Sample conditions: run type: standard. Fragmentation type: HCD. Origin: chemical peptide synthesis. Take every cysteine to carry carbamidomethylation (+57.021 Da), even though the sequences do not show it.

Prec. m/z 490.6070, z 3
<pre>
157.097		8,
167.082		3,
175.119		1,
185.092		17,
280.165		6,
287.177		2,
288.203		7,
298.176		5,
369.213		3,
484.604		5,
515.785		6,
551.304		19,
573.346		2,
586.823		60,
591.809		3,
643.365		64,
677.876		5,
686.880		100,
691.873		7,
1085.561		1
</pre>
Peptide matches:
* PSIAATQLDRELR (confidence 99%)
Molecular formula: C62H108N20O21 | Theoretical neutral mass: 1468.7998 Da | Precursor mass error: -0.4 ppm | Neutral mass: 1468.799 Da | Residues the ladder does not order: T6-D9, R10-E11
Annotation:
* 157.097 = a2
* 167.082 = b2-18
* 175.119 = y1
* 185.092 = b2
* 280.165 = b3-18
* 287.177 = y4^2
* 288.203 = y2
* 298.176 = b3
* 369.213 = b4
* 484.604 = parent-18^3
* 515.785 = y8^2
* 551.304 = y9^2
* 573.346 = y4
* 586.823 = y10^2
* 591.809 = b11^2
* 643.365 = y11^2
* 677.876 = y12-18^2
* 686.880 = y12^2